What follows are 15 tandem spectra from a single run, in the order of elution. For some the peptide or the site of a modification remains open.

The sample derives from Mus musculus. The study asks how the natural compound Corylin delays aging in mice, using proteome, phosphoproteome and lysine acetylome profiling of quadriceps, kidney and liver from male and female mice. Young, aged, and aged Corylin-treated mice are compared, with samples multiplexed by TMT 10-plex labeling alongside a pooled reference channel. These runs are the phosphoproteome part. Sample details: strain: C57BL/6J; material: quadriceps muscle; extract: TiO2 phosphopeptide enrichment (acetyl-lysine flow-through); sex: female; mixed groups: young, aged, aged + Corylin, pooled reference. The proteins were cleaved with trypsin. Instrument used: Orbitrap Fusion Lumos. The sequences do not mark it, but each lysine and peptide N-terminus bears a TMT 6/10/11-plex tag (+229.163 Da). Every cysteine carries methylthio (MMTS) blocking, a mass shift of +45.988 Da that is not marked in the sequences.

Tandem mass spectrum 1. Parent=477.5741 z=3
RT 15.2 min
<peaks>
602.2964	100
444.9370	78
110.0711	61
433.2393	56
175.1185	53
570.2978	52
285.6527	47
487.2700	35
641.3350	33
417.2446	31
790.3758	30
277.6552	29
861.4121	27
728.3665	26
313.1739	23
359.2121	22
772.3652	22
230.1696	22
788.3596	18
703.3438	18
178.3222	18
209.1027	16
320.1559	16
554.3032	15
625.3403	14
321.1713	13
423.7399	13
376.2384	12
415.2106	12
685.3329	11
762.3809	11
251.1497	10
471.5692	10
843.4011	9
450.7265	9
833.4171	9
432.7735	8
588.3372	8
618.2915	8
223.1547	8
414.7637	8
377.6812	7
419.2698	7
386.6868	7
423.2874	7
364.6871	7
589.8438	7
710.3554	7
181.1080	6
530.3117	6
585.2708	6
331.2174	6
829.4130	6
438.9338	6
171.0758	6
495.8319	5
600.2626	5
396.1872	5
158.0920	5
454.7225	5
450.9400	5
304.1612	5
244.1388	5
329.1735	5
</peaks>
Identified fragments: 175.1185 y1 | 304.1612 y2 | 417.2446 y3 | 570.2978 y4 | 285.6527 y4(2+) | 641.3350 y5 | 321.1713 y5(2+) | 728.3665 y6 | 364.6871 y6(2+) | 829.4130 y7 | 415.2106 y7(2+) | 359.2121 b1 | 487.2700 b2 | 602.2964 b3 | 703.3438 b4 | 790.3758 b5 | 861.4121 b6 | 158.0920 y1-NH3 | 710.3554 y6-H2O | 585.2708 b3-NH3 | 685.3329 b4-H2O | 772.3652 b5-H2O | 843.4011 b6-H2O | 331.2174 a1 | 762.3809 a5 | 833.4171 a6 | 471.5692 precursor-H2O(3+) | 396.1872 int H[Oxidation]LE | 110.0711 imm(H) | 230.1696 cleaved tag
Best match: EQDTSAH[Oxidation]LER
Certainty: 0.70
Alternative assignments: none of these, probability 0.30
Observed mass: 1429.700 Da

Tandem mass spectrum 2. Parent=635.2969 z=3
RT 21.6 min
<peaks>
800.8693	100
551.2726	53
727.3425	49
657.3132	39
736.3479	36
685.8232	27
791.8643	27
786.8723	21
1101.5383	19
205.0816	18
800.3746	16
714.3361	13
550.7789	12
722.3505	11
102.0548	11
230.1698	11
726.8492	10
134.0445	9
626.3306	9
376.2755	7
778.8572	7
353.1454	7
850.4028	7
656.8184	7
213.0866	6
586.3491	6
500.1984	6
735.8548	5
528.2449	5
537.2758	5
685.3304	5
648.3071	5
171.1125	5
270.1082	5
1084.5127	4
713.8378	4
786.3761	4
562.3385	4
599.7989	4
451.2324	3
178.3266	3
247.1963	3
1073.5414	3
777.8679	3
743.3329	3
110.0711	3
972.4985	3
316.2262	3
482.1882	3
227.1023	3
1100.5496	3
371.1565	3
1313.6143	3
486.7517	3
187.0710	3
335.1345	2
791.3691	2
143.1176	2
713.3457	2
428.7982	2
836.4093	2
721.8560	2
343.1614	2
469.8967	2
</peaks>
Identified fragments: no assignments
Best match: not identified
Observed mass: 1902.869 Da

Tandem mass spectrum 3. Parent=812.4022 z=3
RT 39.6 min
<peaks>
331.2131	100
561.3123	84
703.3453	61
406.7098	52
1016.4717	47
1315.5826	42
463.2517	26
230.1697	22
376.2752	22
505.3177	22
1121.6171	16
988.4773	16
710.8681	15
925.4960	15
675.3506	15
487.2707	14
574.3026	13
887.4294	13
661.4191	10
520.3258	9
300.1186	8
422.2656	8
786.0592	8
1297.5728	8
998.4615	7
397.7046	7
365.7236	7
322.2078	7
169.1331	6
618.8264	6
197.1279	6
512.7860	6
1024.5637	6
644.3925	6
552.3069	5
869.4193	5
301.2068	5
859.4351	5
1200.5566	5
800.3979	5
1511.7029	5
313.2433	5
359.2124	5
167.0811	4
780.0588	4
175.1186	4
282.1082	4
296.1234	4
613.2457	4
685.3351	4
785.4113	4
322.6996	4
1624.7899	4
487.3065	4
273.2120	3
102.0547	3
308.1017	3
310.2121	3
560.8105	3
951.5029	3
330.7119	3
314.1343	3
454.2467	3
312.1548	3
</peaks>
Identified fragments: 376.2752 y1 | 505.3177 y2 | 661.4191 y3 | 331.2131 y3(2+) | 301.2068 b1 | 487.2707 b3 | 574.3026 b4 | 703.3453 b5 | 800.3979 b6 | 887.4294 b7 | 1016.4717 b8 | 1200.5566 b10 | 1315.5826 b11 | 1511.7029 b13 | 1624.7899 b14 | 487.3065 y2-H2O | 644.3925 y3-NH3 | 322.2078 y3-H2O(2+) | 322.6996 y3-NH3(2+) | 685.3351 b5-H2O | 869.4193 b7-H2O | 998.4615 b8-H2O | 1297.5728 b11-H2O | 273.2120 a1 | 675.3506 a5 | 859.4351 a7 | 988.4773 a8 | 169.1331 int PV-CO | 197.1279 int PV | 282.1082 int PSD-H2O | 296.1234 int SEP-H2O | 300.1186 int PSD | 310.2121 int PVL | 312.1548 int DPV | 314.1343 int SEP | 613.2457 int PSEPSD | 102.0547 imm(E) | 230.1697 cleaved tag
Best match: AGESEPSEPSDPVLCREK selected as M+1
Certainty: 0.99
Alternative assignments: none in contention
PTMs: only the fixed ones
Observed mass: 2434.185 Da (M+1 peak)

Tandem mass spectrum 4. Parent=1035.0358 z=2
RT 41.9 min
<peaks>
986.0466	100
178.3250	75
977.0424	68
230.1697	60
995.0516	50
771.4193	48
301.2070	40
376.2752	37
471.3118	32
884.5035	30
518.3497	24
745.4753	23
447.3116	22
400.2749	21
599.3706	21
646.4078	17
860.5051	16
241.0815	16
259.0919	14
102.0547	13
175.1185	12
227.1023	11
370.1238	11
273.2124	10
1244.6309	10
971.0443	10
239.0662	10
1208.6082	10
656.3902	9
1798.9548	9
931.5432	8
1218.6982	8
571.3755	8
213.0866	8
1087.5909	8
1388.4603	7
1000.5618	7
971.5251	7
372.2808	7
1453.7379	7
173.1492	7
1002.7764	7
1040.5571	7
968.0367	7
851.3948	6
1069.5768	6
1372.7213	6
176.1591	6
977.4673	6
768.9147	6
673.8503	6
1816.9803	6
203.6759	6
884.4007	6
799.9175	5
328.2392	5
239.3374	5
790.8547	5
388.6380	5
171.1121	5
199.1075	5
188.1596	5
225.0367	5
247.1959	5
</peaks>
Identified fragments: 376.2752 y1 | 447.3116 y2 | 518.3497 y3 | 646.4078 y4 | 745.4753 y5 | 860.5051 y6 | 931.5432 y7 | 301.2070 b1 | 400.2749 b2 | 471.3118 b3 | 599.3706 b4 | 656.3902 b5 | 771.4193 b6 | 884.5035 b7 | 1000.5618 y8-H2O | 1087.5909 y9-H3PO4 | 1372.7213 y12-H3PO4 | 1040.5571 b9-H3PO4 | 1453.7379 b13-H3PO4 | 273.2124 a1 | 372.2808 a2 | 571.3755 a4 | 986.0466 precursor-H3PO4(2+) | 171.1121 int VA | 230.1697 cleaved tag
Best match: AVAQGN[Deamidated]LS[Phospho]SADVQAAK
Certainty: 0.90
Alternative assignments: none in contention
PTMs: deamidation on N6 and phosphorylation on S8
Precursor error: -1.8 ppm
Observed mass: 2068.057 Da

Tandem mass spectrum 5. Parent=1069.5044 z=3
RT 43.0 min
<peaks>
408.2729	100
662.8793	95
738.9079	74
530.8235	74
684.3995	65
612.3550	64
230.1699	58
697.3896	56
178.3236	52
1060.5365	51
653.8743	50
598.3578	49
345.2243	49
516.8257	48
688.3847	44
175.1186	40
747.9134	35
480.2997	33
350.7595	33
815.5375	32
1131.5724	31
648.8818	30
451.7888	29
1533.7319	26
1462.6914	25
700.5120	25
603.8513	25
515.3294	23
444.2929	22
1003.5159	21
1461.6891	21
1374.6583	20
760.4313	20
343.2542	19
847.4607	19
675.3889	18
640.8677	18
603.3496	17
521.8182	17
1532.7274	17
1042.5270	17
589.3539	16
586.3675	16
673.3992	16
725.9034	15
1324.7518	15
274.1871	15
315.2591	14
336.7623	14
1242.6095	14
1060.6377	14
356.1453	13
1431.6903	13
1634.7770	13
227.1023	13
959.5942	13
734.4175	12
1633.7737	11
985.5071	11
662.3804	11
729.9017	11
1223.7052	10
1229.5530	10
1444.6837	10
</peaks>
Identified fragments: 175.1186 y1 | 274.1871 y2 | 345.2243 y3 | 444.2929 y4 | 515.3294 y5 | 586.3675 y6 | 673.3992 y7 | 760.4313 y8 | 847.4607 y9 | 1229.5530 y13 | 343.2542 b1 | 700.5120 b2 | 350.7595 b2(2+) | 815.5375 b3 | 408.2729 b3(2+) | 451.7888 b4(2+) | 959.5942 b5 | 480.2997 b5(2+) | 1060.6377 b6 | 530.8235 b6(2+) | 1223.7052 b7 | 612.3550 b7(2+) | 1324.7518 b8 | 662.8793 b8(2+) | 1003.5159 y11-H3PO4 | 1060.5365 y12-H3PO4 | 1131.5724 y13-H3PO4 | 1374.6583 y15-H3PO4 | 1461.6891 y16-H3PO4 | 1532.7274 y17-H3PO4 | 1633.7737 y18-H3PO4 | 521.8182 b6-H2O(2+) | 603.3496 b7-H2O(2+) | 653.8743 b8-H2O(2+) | 315.2591 a1 | 230.1699 cleaved tag | 603.8513 b7-H2O(2+) M+1 | 1462.6914 y16-H3PO4 M+1 | 1533.7319 y17-H3PO4 M+1 | 1634.7770 y18-H3PO4 M+1
Best match: LKDSGTYTCTASNEAGSS[Phospho]SSSAAVAVR selected as M+2
Certainty: 0.60
Alternative assignments: LKDSGTYTCTASNEAGS[Phospho]SSSSAAVAVR selected as M+2, probability 0.30; LKDSGTYTCTASNEAGSSS[Phospho]SSAAVAVR selected as M+2, probability 0.10
Positional isomers that this scan does not fully resolve.
Observed mass: 3205.491 Da (M+2 peak)

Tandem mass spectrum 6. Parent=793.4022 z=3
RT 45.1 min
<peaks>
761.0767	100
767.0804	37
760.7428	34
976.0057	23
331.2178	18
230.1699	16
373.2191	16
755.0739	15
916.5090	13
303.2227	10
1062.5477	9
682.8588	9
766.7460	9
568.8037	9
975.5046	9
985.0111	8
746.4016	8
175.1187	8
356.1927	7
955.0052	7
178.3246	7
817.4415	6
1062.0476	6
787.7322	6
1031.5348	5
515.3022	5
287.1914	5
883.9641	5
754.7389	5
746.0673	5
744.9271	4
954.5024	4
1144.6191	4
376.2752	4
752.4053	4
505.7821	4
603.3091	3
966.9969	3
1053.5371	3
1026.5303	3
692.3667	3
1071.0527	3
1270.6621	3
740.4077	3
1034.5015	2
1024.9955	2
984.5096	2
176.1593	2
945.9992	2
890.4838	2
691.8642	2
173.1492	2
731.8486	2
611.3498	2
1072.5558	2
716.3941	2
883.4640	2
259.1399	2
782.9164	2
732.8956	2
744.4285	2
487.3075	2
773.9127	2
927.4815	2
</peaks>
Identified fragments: 175.1187 y1 | 373.2191 y3 | 603.3091 y5 | 716.3941 y6 | 331.2178 b1 | 515.3022 b3 | 740.4077 b6 | 505.7821 b9(2+) | 691.8642 b13(2+) | 259.1399 y2-NH3 | 356.1927 y3-NH3 | 1270.6621 y12-H3PO4 | 883.4640 y18-H3PO4(2+) | 975.5046 y20-H3PO4(2+) | 568.8037 b11-H2O(2+) | 682.8588 b13-H2O(2+) | 782.9164 b15-H3PO4(2+) | 954.5024 b18-H3PO4(2+) | 303.2227 a1 | 487.3075 a3 | 760.7428 precursor-H3PO4(3+) | 787.7322 precursor-NH3(3+) | 230.1699 cleaved tag | 692.3667 b13(2+) M+1 | 955.0052 b18-H3PO4(2+) M+1
Best match: TPSPAGGGRGSLDVT[Phospho]LTQ[Deamidated]PTR
Certainty: 0.85
Alternative assignments: none of these, probability 0.15
PTMs: phosphorylation on T15 and deamidation on Q18
Precursor error: +0.3 ppm
Observed mass: 2377.185 Da

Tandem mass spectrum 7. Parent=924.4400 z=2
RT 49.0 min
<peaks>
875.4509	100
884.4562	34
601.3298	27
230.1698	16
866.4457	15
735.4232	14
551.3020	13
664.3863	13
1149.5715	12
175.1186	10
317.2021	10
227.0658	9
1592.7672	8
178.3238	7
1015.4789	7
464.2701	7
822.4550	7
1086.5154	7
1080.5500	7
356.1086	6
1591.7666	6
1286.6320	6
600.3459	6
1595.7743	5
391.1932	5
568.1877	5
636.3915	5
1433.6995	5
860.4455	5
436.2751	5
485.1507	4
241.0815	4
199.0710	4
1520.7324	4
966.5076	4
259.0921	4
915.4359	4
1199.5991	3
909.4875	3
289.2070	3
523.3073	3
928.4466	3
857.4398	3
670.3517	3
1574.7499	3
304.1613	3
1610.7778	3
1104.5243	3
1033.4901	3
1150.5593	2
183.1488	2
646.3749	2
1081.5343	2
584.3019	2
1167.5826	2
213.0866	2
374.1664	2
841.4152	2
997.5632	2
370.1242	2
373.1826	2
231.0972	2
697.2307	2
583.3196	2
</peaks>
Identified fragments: 175.1186 y1 | 304.1613 y2 | 317.2021 b1 | 464.2701 b2 | 551.3020 b3 | 664.3863 b4 | 735.4232 b5 | 822.4550 b6 | 909.4875 b7 | 966.5076 b8 | 1080.5500 b9 | 1167.5826 b10 | 373.1826 y3-H3PO4 | 583.3196 y5-H3PO4 | 670.3517 y6-H3PO4 | 841.4152 y8-H3PO4 | 928.4466 y9-H3PO4 | 1015.4789 y10-H3PO4 | 1086.5154 y11-H3PO4 | 1199.5991 y12-H3PO4 | 1286.6320 y13-H3PO4 | 1433.6995 y14-H3PO4 | 646.3749 b4-H2O | 1149.5715 b10-H2O | 1150.5593 b10-NH3 | 289.2070 a1 | 436.2751 a2 | 523.3073 a3 | 636.3915 a4 | 875.4509 precursor-H3PO4(2+) | 915.4359 precursor-H2O(2+) | 230.1698 cleaved tag
Best match: SFSLASSGNSPIS[Phospho]Q[Deamidated]R
Certainty: 0.90
Alternative assignments: none in contention
PTMs: phosphorylation on S13 and deamidation on Q14
Precursor error: -0.6 ppm
Observed mass: 1846.865 Da

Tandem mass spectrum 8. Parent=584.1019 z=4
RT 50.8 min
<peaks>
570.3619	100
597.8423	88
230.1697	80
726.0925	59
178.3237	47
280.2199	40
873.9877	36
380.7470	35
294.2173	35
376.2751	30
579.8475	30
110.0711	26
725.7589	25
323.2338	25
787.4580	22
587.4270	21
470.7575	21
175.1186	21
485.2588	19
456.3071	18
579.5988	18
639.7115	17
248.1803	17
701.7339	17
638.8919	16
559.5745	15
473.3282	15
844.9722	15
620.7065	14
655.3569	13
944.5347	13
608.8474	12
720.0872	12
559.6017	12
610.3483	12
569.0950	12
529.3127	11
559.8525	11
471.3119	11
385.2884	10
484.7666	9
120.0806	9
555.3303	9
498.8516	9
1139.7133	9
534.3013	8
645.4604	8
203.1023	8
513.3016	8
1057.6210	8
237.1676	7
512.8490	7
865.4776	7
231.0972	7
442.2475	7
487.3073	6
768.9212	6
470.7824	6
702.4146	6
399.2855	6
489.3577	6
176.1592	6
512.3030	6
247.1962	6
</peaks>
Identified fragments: 175.1186 y1 | 645.4604 y3 | 323.2338 y3(2+) | 380.7470 y4(2+) | 944.5347 y6 | 1057.6210 y7 | 529.3127 y7(2+) | 597.8423 y8(2+) | 655.3569 y9(2+) | 768.9212 y11(2+) | 873.9877 y13(2+) | 587.4270 b1 | 294.2173 b1(2+) | 399.2855 b3(2+) | 456.3071 b4(2+) | 512.8490 b5(2+) | 1139.7133 b6 | 570.3619 b6(2+) | 638.8919 b7(2+) | 787.4580 b10(2+) | 844.9722 b11(2+) | 865.4776 y13-NH3(2+) | 579.5988 precursor-H2O(4+) | 579.8475 precursor-NH3(4+) | 110.0711 imm(H) | 230.1697 cleaved tag
Best match: KPLNIDHLS[Dehydrated]DDKLR
Certainty: 0.65
Alternative assignments: KPLNIDHLSD[Dehydrated]DKLR, probability 0.20
Positional isomers that this scan does not fully resolve.
Observed mass: 2332.378 Da

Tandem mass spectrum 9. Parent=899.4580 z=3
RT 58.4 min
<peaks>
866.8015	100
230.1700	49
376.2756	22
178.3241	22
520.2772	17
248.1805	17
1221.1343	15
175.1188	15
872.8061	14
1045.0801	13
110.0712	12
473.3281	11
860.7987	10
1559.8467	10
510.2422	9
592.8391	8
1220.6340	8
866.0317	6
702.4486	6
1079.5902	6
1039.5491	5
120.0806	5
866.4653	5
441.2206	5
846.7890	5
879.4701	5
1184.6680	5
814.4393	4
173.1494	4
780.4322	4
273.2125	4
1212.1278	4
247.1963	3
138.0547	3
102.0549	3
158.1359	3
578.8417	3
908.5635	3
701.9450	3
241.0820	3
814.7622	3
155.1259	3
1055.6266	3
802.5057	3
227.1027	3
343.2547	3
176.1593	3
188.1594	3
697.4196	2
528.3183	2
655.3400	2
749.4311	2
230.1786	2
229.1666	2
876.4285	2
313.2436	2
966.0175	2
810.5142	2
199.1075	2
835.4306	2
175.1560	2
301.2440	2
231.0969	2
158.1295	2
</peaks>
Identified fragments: 175.1188 y1 | 441.2206 y3 | 908.5635 b4 | 1055.6266 b5 | 528.3183 b5(2+) | 1184.6680 b6 | 592.8391 b6(2+) | 1559.8467 b9 | 780.4322 b9(2+) | 1045.0801 b12(2+) | 510.2422 y4-H3PO4 | 1039.5491 y7-H3PO4 | 520.2772 y7-H3PO4(2+) | 1079.5902 b13-H3PO4(2+) | 866.8015 precursor-H3PO4(3+) | 102.0549 imm(E) | 110.0712 imm(H) | 120.0806 imm(F) | 230.1700 cleaved tag
Best match: GKYTFEIFDGKDS[Phospho]HQ[Deamidated]R
Certainty: 0.60
Alternative assignments: none of these, probability 0.40
Observed mass: 2695.352 Da

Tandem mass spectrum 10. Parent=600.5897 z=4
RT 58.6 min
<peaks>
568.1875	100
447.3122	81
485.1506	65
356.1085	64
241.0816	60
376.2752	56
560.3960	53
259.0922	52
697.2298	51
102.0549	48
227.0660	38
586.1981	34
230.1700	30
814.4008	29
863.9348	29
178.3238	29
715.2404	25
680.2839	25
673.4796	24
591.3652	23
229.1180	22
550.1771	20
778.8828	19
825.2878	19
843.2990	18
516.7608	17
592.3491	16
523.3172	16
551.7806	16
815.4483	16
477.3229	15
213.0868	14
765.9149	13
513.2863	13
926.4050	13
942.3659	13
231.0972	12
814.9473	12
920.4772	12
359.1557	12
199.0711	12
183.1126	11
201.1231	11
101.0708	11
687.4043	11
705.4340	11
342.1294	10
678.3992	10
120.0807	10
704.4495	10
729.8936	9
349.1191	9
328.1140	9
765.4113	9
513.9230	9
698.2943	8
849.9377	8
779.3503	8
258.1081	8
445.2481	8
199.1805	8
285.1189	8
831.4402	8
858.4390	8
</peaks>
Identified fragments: 376.2752 y1 | 447.3122 y2 | 560.3960 y3 | 673.4796 y4 | 698.2943 b4 | 926.4050 b6 | 778.8828 b10(2+) | 814.4008 b11(2+) | 863.9348 b12(2+) | 920.4772 b13(2+) | 513.2863 b3-H3PO4 | 680.2839 b4-H2O | 779.3503 b5-H2O | 729.8936 b10-H3PO4(2+) | 765.4113 b11-H3PO4(2+) | 814.9473 b12-H3PO4(2+) | 102.0549 imm(E) | 230.1700 cleaved tag | 765.9149 b11-H3PO4(2+) M+1 | 815.4483 b12-H3PO4(2+) M+1
Best match: DS[Phospho]VSVETGKDAVILAK
Certainty: 0.99
Alternative assignments: none in contention
PTMs: phosphorylation on S2
Precursor error: -1.3 ppm
Observed mass: 2398.330 Da

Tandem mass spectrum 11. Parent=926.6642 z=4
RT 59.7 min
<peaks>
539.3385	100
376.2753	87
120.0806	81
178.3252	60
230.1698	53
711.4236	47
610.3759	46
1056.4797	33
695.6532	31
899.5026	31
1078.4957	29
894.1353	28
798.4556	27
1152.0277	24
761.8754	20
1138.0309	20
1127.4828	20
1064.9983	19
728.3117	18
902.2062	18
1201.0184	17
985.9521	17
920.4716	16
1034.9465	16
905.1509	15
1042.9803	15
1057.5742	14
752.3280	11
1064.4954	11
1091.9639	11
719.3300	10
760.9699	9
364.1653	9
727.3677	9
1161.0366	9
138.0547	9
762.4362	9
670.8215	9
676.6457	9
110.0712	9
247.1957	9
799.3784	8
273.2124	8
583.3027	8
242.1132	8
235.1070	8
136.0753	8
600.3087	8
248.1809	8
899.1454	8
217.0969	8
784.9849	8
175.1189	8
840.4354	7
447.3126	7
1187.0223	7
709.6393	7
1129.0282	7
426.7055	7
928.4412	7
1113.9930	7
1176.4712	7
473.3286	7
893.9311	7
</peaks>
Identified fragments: 376.2753 y1 | 539.3385 y2 | 610.3759 y3 | 711.4236 y4 | 798.4556 y5 | 899.5026 y6 | 1057.5742 y8 | 583.3027 b3 | 799.3784 b5 | 1056.4797 b8 | 670.8215 b10(2+) | 727.3677 b11(2+) | 760.9699 b18(3+) | 1176.4712 b19(2+) | 426.7055 b6-H2O(2+) | 761.8754 b12-H3PO4(2+) | 893.9311 b14-H3PO4(2+) | 1034.9465 b16-H3PO4(2+) | 1091.9639 b18-H3PO4(2+) | 1127.4828 b19-H3PO4(2+) | 1201.0184 b20-H3PO4(2+) | 217.0969 int FS-H2O | 235.1070 int FS | 110.0712 imm(H) | 120.0806 imm(F) | 136.0753 imm(Y) | 230.1698 cleaved tag
Best match: SEHSEAADQRLS[Phospho]TYS[Phospho]DGGAFFSATSTAYK selected as M+1
Certainty: 0.80
Alternative assignments: SEHSEAADQRLS[Phospho]TY[Phospho]SDGGAFFSATSTAYK selected as M+1, probability 0.05
Positional isomers that this scan does not fully resolve.
Observed mass: 3702.628 Da (M+1 peak)

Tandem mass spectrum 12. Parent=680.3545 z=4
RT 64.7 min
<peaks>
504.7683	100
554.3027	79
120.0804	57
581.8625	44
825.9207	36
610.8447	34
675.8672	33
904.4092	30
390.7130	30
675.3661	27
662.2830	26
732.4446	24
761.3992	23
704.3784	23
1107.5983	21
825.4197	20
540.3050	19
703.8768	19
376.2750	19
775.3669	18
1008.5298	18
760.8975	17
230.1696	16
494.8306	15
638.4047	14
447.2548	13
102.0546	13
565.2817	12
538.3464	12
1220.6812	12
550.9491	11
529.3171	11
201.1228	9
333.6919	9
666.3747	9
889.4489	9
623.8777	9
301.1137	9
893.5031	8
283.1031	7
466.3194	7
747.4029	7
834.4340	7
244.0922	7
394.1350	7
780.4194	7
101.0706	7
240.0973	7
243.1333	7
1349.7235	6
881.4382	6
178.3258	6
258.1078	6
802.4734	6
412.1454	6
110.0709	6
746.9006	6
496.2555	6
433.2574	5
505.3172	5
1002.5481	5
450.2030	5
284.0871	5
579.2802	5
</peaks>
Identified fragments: 376.2750 y1 | 466.3194 y4(2+) | 494.8306 y5(2+) | 538.3464 y6(2+) | 581.8625 y7(2+) | 638.4047 y8(2+) | 732.4446 y10(2+) | 450.2030 b2 | 662.2830 b4 | 775.3669 b5 | 904.4092 b6 | 802.4734 y12-H3PO4(2+) | 230.1696 cleaved tag
Best match: ACPDLQ[Deamidated]LS[Phospho]ATSISSGPTKK
Certainty: 0.90
Alternative assignments: none in contention
PTMs: deamidation on Q6 and phosphorylation on S8
Precursor error: -3.7 ppm
Observed mass: 2717.389 Da

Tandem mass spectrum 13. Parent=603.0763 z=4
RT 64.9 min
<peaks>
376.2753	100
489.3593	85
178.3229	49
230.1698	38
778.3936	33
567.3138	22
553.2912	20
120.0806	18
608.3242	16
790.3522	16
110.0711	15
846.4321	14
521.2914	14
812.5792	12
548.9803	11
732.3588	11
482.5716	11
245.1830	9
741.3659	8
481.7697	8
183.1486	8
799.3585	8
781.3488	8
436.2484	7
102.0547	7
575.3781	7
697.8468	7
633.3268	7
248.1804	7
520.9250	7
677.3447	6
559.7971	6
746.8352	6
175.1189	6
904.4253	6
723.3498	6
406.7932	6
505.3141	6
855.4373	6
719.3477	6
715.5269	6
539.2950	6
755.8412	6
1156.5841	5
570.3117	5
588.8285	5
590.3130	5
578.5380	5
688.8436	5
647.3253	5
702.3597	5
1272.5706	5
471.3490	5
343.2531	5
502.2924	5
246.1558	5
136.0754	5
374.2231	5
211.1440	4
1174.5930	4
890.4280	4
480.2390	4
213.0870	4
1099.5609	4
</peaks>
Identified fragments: 376.2753 y1 | 489.3593 y2 | 245.1830 y2(2+) | 715.5269 y4 | 812.5792 y5 | 406.7932 y5(2+) | 374.2231 b2 | 521.2914 b3 | 608.3242 b4 | 1272.5706 b10 | 755.8412 b12(2+) | 799.3585 b13(2+) | 904.4253 b15(2+) | 471.3490 y2-H2O | 590.3130 b4-H2O | 677.3447 b5-H2O | 778.3936 b6-H3PO4 | 1174.5930 b10-H3PO4 | 746.8352 b12-H2O(2+) | 790.3522 b13-H2O(2+) | 855.4373 b15-H3PO4(2+) | 183.1486 int PL-CO | 211.1440 int PL | 102.0547 imm(E) | 110.0711 imm(H) | 120.0806 imm(F) | 230.1698 cleaved tag
Best match: GSFSST[Phospho]PELGHTSPLLLK
Certainty: 0.65
Alternative assignments: GSFSS[Phospho]TPELGHTSPLLLK, probability 0.30
Positional isomers that this scan does not fully resolve.
Observed mass: 2408.276 Da

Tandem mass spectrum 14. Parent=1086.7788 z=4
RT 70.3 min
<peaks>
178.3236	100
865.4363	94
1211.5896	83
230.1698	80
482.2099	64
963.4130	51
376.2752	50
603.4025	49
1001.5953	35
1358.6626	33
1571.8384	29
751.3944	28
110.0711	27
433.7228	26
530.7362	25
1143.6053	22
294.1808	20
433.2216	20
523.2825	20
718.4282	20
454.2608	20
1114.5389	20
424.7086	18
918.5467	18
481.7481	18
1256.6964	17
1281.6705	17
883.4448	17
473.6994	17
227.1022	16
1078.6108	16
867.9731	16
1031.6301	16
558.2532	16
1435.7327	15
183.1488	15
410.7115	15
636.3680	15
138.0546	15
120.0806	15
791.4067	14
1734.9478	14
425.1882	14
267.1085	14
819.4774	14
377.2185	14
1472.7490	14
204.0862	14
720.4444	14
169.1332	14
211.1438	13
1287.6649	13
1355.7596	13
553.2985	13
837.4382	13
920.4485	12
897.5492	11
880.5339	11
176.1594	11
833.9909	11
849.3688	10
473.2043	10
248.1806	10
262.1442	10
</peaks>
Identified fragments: 558.2532 y5 | 1114.5389 y11 | 1211.5896 y12 | 1358.6626 y13 | 454.2608 b2 | 849.3688 b5 | 425.1882 b5(2+) | 963.4130 b6 | 482.2099 b6(2+) | 530.7362 b7(2+) | 523.2825 b3-H3PO4 | 262.1442 b3-H3PO4(2+) | 636.3680 b4-H3PO4 | 751.3944 b5-H3PO4 | 865.4363 b6-H3PO4 | 433.2216 b6-H3PO4(2+) | 473.2043 b6-H2O(2+) | 473.6994 b6-NH3(2+) | 481.7481 b7-H3PO4(2+) | 227.1022 int PE | 267.1085 int HE | 294.1808 int PPV | 553.2985 int PPVTTG | 110.0711 imm(H) | 120.0806 imm(F) | 230.1698 cleaved tag
Best match: SHS[Phospho]LDNPPVTTGPSPEACKEQLLFPPSTGLTHETTA
Certainty: 0.85
Alternative assignments: none of these, probability 0.15
PTMs: phosphorylation on S3
Precursor error: -0.8 ppm
Observed mass: 4343.086 Da

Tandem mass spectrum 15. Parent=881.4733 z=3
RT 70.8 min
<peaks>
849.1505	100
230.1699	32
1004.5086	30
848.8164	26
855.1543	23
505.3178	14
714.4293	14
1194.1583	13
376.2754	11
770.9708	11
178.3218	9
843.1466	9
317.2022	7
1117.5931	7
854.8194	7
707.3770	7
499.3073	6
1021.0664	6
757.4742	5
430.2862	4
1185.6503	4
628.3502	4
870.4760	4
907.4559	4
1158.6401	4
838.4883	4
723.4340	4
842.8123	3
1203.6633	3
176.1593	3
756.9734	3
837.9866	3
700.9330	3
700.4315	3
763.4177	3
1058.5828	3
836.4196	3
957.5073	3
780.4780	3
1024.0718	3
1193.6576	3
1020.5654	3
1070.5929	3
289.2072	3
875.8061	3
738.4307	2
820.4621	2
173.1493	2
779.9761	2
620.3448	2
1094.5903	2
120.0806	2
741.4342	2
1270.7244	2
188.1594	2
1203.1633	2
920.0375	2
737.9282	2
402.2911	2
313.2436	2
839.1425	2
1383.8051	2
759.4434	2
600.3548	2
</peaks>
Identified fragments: 376.2754 y1 | 505.3178 y2 | 620.3448 y3 | 317.2022 b1 | 430.2862 b2 | 759.4434 b5 | 723.4340 b9(2+) | 779.9761 b10(2+) | 499.3073 b3-H2O | 628.3502 b4-H2O | 741.4342 b5-H2O | 870.4760 b6-H2O | 957.5073 b7-H2O | 1070.5929 b8-H2O | 714.4293 b9-H2O(2+) | 770.9708 b10-H2O(2+) | 920.0375 b13-NH3(2+) | 1020.5654 b15-H3PO4(2+) | 289.2072 a1 | 402.2911 a2 | 848.8164 precursor-H3PO4(3+) | 875.8061 precursor-NH3(3+) | 230.1699 cleaved tag | 780.4780 b10(2+) M+1 | 1021.0664 b15-H3PO4(2+) M+1
Best match: SLSELESLKLPAES[Phospho]N[Deamidated]EK
Certainty: 0.65
Alternative assignments: SLS[Phospho]ELESLKLPAESNEK selected as M+1, probability 0.20; none of these, probability 0.15
Observed mass: 2641.398 Da